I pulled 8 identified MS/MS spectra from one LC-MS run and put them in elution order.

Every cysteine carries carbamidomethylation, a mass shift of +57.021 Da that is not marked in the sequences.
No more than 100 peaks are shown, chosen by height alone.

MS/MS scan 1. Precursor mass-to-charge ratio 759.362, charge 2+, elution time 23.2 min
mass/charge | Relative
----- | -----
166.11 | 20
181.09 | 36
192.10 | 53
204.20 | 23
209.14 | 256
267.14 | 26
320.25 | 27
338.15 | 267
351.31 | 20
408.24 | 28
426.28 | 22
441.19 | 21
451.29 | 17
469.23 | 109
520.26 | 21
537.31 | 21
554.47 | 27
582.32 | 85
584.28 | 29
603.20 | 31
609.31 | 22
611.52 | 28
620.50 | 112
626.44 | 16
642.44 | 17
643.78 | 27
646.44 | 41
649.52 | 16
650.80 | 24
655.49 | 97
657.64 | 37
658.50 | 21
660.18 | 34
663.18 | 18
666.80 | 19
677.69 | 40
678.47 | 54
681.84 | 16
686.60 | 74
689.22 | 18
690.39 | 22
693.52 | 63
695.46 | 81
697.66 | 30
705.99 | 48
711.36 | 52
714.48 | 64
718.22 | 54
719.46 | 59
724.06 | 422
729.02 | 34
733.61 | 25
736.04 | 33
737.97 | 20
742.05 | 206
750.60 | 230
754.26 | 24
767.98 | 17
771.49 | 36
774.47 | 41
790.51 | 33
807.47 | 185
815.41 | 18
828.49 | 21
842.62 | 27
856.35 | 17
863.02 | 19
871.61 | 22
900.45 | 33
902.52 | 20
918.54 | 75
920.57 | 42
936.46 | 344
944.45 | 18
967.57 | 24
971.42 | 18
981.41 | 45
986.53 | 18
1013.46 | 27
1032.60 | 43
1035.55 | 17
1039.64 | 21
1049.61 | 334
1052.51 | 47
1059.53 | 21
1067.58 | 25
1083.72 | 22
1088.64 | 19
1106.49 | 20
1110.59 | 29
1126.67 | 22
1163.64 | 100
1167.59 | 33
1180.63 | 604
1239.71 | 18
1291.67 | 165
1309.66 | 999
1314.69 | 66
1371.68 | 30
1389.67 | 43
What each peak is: 204.20: y2; 351.31: y3; 408.24: y4; 537.31: y5; 807.47: y7; 936.46: y8; 1049.61: y9; 1180.63: y10; 1309.66: y11; 655.49: y11++; 724.06: y12++; 209.14: b2; 338.15: b3; 469.23: b4; 582.32: b5; 711.36: b6; 981.41: b8; 1110.59: b9; 1167.59: b10; 1314.69: b11; 1371.68: b12; 520.26: y5-NH3; 790.51: y7-NH3; 918.54: y8-H2O; 1032.60: y9-NH3; 1163.64: y10-NH3; 1291.67: y11-H2O; 320.25: b3-H2O; 181.09: a2; 441.19: a4; 750.60: parent-H2O++
Potential peptides: {"AHEMIENREGFGK": "99%"}
Modified residues: none
Chemical formula: C64H100N20O21S
Explained intensity: 67%
Precursor neutral mass: 1516.709 Da

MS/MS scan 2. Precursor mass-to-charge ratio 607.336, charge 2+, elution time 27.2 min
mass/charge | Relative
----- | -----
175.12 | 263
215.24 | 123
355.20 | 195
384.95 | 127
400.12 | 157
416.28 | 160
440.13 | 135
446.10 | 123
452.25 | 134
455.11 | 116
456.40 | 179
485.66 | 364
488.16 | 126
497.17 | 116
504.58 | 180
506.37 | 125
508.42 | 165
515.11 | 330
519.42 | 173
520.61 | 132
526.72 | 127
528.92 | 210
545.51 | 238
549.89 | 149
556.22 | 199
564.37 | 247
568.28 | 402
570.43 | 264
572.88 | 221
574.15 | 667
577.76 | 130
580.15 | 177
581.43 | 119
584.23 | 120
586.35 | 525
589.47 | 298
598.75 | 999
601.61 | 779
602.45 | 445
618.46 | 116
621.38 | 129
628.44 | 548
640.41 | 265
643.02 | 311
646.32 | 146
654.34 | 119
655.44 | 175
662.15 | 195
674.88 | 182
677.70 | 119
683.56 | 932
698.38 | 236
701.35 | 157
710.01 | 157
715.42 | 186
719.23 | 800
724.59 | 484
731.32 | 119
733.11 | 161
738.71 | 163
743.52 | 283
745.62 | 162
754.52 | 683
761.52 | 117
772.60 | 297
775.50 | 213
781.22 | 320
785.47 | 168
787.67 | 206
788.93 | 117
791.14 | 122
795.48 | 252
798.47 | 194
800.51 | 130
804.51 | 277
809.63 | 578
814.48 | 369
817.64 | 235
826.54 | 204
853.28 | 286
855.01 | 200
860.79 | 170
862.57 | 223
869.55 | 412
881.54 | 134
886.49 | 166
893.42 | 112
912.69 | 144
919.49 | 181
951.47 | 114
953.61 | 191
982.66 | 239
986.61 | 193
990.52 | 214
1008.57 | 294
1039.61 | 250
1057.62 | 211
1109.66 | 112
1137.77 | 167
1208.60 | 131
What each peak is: 175.12: y1; 416.28: y4; 628.44: y6; 743.52: y7; 814.48: y8; 586.35: b5; 798.47: b7; 869.55: b8; 982.66: b9; 1039.61: b10; 953.61: y9-NH3; 568.28: b5-H2O; 598.75: parent-H2O++
Potential peptides: {"NERADLVALGR": "99%"}
Modified residues: none
Chemical formula: C50H88N18O17
Explained intensity: 20%
Precursor neutral mass: 1212.657 Da

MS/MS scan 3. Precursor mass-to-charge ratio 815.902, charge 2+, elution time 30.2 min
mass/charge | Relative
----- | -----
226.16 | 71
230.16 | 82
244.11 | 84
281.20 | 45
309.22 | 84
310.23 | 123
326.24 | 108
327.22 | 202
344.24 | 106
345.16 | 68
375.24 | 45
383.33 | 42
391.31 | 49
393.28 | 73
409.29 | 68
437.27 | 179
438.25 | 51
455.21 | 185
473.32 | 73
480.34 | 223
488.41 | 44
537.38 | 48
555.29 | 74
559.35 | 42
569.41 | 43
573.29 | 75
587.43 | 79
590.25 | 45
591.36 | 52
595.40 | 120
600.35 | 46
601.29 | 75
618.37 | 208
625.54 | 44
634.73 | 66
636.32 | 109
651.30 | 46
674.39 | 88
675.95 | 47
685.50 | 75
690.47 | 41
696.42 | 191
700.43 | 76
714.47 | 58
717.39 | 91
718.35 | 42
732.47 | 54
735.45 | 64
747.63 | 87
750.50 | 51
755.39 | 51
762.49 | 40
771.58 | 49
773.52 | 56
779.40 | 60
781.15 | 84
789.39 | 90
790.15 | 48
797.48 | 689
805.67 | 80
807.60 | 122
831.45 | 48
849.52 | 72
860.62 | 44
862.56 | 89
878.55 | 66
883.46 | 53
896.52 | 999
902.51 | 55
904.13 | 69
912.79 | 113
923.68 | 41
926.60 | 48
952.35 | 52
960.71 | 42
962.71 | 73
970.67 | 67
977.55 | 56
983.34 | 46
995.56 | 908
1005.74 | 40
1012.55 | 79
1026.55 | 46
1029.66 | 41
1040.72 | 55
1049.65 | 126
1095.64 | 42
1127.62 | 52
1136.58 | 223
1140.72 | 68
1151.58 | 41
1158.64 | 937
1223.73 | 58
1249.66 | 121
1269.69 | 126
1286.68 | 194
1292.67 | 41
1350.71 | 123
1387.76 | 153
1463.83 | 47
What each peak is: 310.23: y2; 480.34: y4; 595.40: y5; 696.42: y6; 797.48: y7; 896.52: y8; 995.56: y9; 1158.64: y10; 1286.68: y11; 1387.76: y12; 244.11: b2; 345.16: b3; 473.32: b4; 636.32: b5; 735.45: b6; 1151.58: b10; 779.40: y7-H2O; 878.55: y8-H2O; 977.55: y9-H2O; 1140.72: y10-H2O; 1269.69: y11-NH3; 226.16: b2-H2O; 327.22: b3-H2O; 455.21: b4-H2O; 618.37: b5-H2O; 717.39: b6-H2O
Potential peptides: {"ENTQYVVTTDGLYK": "99%"}
Modified residues: none
Chemical formula: C72H111N17O26
Explained intensity: 55%
Precursor neutral mass: 1629.789 Da

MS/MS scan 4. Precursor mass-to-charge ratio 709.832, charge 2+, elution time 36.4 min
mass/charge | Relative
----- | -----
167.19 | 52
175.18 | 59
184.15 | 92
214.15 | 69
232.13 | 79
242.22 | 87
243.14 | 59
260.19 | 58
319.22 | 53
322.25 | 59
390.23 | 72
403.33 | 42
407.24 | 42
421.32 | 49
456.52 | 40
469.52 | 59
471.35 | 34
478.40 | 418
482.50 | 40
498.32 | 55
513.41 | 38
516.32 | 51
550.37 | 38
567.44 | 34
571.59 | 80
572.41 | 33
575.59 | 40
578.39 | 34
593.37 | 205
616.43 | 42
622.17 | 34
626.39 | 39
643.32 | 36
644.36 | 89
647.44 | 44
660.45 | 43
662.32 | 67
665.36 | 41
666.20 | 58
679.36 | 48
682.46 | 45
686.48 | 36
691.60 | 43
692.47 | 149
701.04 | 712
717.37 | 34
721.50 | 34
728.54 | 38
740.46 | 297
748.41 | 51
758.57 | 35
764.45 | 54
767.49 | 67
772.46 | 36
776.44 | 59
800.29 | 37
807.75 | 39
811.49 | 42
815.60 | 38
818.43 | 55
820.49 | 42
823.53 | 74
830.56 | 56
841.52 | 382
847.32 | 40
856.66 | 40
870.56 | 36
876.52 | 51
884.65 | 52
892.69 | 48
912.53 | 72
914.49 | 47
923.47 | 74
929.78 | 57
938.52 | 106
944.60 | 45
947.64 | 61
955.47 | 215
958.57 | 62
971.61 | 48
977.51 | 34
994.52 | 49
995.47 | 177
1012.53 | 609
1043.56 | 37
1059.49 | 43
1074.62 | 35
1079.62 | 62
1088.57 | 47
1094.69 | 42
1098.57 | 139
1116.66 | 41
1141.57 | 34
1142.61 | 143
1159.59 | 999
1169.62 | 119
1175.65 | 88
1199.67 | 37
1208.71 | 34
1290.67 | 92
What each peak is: 175.18: y1; 322.25: y2; 421.32: y3; 478.40: y4; 593.37: y5; 740.46: y6; 841.52: y7; 955.47: y8; 1012.53: y9; 1159.59: y10; 1290.67: y11; 260.19: b2; 407.24: b3; 578.39: b5; 679.36: b6; 403.33: y3-H2O; 823.53: y7-H2O; 938.52: y8-NH3; 994.52: y9-H2O; 995.47: y9-NH3; 1141.57: y10-H2O; 1142.61: y10-NH3; 242.22: b2-H2O; 390.23: b3-NH3; 662.32: b6-NH3; 923.47: b8-H2O; 1079.62: b10-H2O; 232.13: a2; 550.37: a5; 701.04: parent-H2O++
Potential peptides: {"QMFGNTFDGVFR": "99%"}
Modified residues: none
Chemical formula: C64H91N17O18S
Explained intensity: 60%
Precursor neutral mass: 1417.649 Da

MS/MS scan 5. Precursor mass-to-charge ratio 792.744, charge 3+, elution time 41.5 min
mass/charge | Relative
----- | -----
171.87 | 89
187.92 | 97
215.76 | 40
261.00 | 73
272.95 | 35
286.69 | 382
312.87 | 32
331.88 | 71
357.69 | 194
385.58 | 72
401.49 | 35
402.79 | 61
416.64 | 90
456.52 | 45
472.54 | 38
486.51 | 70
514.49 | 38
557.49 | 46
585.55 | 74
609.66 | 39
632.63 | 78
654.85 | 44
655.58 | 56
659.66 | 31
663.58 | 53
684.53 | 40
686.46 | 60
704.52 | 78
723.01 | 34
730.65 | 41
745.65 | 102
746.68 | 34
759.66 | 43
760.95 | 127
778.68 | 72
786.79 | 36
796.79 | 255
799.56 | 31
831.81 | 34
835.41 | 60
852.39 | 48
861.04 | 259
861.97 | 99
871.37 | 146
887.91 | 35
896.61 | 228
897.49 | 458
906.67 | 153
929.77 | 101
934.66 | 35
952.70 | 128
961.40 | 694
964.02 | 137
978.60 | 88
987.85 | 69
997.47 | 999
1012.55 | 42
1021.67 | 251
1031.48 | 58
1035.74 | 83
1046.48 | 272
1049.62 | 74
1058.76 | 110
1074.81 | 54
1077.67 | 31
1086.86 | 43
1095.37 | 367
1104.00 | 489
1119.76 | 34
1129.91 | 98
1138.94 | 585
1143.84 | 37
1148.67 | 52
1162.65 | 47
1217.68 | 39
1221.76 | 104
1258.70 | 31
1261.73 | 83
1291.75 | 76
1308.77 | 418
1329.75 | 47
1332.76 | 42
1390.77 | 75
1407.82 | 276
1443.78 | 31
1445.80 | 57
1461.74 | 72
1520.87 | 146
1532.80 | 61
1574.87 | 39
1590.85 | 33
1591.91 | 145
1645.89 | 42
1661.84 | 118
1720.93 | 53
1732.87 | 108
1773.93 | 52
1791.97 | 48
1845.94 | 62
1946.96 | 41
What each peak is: 663.58: y6; 934.66: y8; 1035.74: y9; 1221.76: y10; 1308.77: y11; 654.85: y11++; 1407.82: y12; 704.52: y12++; 1520.87: y13; 760.95: y13++; 1591.91: y14; 796.79: y14++; 1720.93: y15; 861.04: y15++; 1791.97: y16; 896.61: y16++; 961.40: y17++; 1046.48: y19++; 1104.00: y20++; 1138.94: y21++; 1390.77: y12-NH3; 1773.93: y16-H2O
Potential peptides: {"VADVAEAEALVSWTRDNFAALK": "99%"}
Modified residues: none
Chemical formula: C106H166N28O34
Explained intensity: 39%
Precursor neutral mass: 2375.210 Da

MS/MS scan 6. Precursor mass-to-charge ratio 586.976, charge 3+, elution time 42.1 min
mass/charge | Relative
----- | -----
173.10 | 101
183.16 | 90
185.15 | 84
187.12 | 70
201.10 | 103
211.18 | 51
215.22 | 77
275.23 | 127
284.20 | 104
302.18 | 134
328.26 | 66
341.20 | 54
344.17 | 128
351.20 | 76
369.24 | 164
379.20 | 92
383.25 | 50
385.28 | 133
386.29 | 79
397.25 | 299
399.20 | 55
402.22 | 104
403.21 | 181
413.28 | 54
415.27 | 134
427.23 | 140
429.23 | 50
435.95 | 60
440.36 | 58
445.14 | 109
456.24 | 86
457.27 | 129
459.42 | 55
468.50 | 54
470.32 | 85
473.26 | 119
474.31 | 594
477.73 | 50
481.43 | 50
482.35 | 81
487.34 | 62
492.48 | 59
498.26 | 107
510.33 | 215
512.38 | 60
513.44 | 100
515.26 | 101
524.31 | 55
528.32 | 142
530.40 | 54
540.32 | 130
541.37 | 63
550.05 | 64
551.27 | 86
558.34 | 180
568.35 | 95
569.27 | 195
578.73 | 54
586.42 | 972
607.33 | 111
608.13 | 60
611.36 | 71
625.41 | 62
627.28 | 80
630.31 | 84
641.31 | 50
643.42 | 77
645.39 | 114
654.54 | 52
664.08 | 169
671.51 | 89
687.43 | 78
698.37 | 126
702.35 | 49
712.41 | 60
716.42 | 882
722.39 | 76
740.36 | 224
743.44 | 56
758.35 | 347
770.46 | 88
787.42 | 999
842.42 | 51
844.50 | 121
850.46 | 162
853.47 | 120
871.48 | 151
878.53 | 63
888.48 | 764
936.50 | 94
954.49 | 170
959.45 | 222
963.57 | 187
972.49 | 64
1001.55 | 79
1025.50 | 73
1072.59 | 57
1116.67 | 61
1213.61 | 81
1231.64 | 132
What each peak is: 275.23: y3; 403.21: y4; 474.31: y5; 716.42: y7; 787.42: y8; 888.48: y9; 1001.55: y10; 1116.67: y11; 1231.64: y12; 201.10: b2; 302.18: b3; 415.27: b4; 528.32: b5; 758.35: b7; 871.48: b8; 972.49: b9; 456.24: y5-H2O; 457.27: y5-NH3; 698.37: y7-H2O; 770.46: y8-NH3; 1213.61: y12-H2O; 183.16: b2-H2O; 284.20: b3-H2O; 397.25: b4-H2O; 510.33: b5-H2O; 625.41: b6-H2O; 740.36: b7-H2O; 853.47: b8-H2O; 427.23: b8-H2O++; 954.49: b9-H2O; 477.73: b9-H2O++; 1025.50: b10-H2O; 513.44: b10-H2O++; 173.10: a2; 385.28: y4-H2O or y8-H2O++
Potential peptides: {"EATLIDDLTAEIAQGAK": "99%"}
Modified residues: none
Chemical formula: C75H127N19O29
Explained intensity: 53%
Precursor neutral mass: 1757.906 Da

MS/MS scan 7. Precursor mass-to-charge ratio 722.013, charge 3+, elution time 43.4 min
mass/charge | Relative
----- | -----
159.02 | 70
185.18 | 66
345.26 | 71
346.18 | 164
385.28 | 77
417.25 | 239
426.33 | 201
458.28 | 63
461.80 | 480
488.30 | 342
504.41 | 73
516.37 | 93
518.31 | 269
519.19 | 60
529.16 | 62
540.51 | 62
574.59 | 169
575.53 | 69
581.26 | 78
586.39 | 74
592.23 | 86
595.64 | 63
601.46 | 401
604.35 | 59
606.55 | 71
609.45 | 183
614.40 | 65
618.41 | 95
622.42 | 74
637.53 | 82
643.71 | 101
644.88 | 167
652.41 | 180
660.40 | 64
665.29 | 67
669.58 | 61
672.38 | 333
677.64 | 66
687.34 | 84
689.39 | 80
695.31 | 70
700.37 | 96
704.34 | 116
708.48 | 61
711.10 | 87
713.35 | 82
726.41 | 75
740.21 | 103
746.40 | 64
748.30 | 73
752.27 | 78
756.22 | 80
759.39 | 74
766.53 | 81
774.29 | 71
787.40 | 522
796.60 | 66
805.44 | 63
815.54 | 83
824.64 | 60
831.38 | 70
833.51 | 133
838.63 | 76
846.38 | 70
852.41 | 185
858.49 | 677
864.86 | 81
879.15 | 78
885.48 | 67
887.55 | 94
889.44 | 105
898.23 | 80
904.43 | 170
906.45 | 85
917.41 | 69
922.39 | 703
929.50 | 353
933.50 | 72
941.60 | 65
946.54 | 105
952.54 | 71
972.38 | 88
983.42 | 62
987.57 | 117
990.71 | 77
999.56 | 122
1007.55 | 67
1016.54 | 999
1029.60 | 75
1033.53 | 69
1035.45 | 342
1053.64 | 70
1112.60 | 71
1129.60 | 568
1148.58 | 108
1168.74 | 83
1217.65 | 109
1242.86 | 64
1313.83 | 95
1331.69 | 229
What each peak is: 346.18: y3; 417.25: y4; 488.30: y5; 601.46: y6; 672.38: y7; 787.40: y8; 858.49: y9; 929.50: y10; 1016.54: y11; 1129.60: y12; 1313.83: y14; 592.23: b5; 426.33: b7++; 922.39: b8; 461.80: b8++; 1035.45: b9; 518.31: b9++; 1148.58: b10; 618.41: b11++; 689.39: b13++; 1112.60: y12-NH3; 904.43: b8-H2O; 609.45: b11-H2O++; 644.88: b12-H2O++; 695.31: a6
Potential peptides: {"WCASSMQAIISAADAIAAGNR": "99%"}
Modified residues: only the fixed ones
Chemical formula: C90H146N28O30S2
Explained intensity: 55%
Precursor neutral mass: 2163.017 Da

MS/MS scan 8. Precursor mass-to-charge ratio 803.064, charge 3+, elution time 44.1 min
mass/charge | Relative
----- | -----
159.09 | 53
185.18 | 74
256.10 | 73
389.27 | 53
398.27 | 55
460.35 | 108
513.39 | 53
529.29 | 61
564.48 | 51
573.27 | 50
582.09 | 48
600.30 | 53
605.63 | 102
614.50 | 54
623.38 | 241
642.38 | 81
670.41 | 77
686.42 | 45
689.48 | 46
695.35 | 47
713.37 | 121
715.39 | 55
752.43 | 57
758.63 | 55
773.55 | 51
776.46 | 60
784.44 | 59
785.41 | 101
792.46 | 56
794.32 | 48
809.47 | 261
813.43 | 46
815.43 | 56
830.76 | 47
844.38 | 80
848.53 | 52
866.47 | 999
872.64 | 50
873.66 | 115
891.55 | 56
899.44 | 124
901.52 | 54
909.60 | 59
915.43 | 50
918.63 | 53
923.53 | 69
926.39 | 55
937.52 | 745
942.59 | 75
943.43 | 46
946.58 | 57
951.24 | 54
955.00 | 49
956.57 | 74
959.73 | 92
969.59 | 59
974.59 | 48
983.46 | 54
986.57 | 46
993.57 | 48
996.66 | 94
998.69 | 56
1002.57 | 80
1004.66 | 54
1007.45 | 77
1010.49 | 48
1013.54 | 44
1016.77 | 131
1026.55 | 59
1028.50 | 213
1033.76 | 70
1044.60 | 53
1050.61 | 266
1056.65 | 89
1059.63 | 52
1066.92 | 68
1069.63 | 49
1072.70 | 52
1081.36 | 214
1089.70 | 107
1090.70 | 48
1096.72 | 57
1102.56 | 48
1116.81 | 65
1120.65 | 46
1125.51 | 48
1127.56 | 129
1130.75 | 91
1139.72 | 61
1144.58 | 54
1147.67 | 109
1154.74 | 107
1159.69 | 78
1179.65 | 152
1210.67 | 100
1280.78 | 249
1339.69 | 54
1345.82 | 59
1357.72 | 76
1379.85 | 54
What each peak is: 389.27: y3; 460.35: y4; 623.38: y5; 809.47: y6; 866.47: y7; 937.52: y8; 1050.61: y9; 1179.65: y10; 1280.78: y11; 1379.85: y12; 185.18: b2; 256.10: b3; 398.27: b5; 513.39: b6; 642.38: b7; 713.37: b8; 784.44: b9; 899.44: b10; 1028.50: b11; 1127.56: b12; 1357.72: b14; 792.46: y6-NH3; 996.66: y18-H2O++; 695.35: b8-H2O; 1210.67: b13-H2O; 159.09: immonium W
Potential peptides: {"ALAAADEAADEVTEIAGWYATLR": "99%"}
Modified residues: none
Chemical formula: C106H163N27O37
Explained intensity: 49%
Precursor neutral mass: 2406.170 Da

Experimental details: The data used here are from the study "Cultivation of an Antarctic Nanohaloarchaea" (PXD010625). Sample conditions: run type: fraction series; organism: Candidatus Nanohaloarchaeum antarcticus with Halorubrum lacusprofundi (enrichment co-culture); material: cells (whole cell protein extract); extract: SDS-PAGE gel slice, in-gel trypsin digest; fraction: gel slice below 52 kDa. Cleaved with trypsin. Spectra from Orbitrap Fusion Lumos. Fragment m/z values are accurate only to about 0.5.